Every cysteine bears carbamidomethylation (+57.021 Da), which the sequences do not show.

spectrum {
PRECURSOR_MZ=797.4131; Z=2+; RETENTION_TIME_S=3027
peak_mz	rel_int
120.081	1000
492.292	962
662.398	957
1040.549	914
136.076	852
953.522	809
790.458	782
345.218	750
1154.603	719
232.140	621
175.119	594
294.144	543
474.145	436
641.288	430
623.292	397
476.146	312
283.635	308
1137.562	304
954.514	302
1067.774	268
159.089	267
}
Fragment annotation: 120.081: F immonium; 136.076: Y immonium; 175.119: y1; 232.140: y2; 294.144: b3-H2O; 492.292: y4; 641.288: b6; 662.398: y6; 790.458: y7; 953.522: y8; 1040.549: y9; 1137.562: y10-NH3; 1154.603: y10
Ranked matches: {"(pyro)-QTVQNSYQGLFLGR": 0.90}
Elemental formula: C71H108N20O22 | Error: +10.6 ppm | Bond coverage: 8 of 13 | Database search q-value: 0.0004

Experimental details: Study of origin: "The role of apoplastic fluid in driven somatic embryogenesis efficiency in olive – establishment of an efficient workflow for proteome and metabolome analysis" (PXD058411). Sample from Olea europaea subsp. europaea. enzyme=trypsin. The peptides were measured on Orbitrap Exploris 240.